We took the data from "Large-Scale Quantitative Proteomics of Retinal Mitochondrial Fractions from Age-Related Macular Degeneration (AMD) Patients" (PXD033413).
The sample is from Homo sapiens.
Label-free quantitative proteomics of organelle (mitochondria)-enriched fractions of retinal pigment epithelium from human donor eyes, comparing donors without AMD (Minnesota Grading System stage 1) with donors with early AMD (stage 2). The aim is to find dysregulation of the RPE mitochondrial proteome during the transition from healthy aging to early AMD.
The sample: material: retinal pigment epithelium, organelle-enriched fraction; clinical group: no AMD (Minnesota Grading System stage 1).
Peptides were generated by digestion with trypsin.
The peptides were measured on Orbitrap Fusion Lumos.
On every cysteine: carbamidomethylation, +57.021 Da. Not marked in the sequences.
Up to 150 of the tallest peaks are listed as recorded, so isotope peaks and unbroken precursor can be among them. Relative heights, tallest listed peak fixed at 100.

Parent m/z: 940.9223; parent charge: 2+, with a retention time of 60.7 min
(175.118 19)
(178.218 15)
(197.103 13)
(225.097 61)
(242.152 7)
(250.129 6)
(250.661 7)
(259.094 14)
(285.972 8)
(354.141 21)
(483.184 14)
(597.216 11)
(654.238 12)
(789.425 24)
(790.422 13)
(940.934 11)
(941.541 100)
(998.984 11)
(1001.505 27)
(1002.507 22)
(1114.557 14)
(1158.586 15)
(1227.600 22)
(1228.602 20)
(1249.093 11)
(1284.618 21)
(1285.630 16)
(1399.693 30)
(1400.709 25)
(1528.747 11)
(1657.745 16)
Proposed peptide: SHEENGPEPDWVLSER (prob. 99%)
Modified residues: none; Precursor error: -1.9 ppm; Intensity explained: 50%; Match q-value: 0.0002; Protein: Reticulocalbin-1 (RCN1, Q15293); Protein positions: 234-249; Organism: Homo sapiens; Specificity: one end was not made by the enzyme
What each peak is: 175.118 y1, 197.103 a2, 225.097 b2, 259.094 int. EE, 354.141 b3, 483.184 b4, 789.425 y6, 790.422 y6 iso1, 1001.505 y8, 1002.507 y8 iso1, 1227.600 y10, 1228.602 y10 iso1, 1284.618 y11, 1285.630 y11 iso1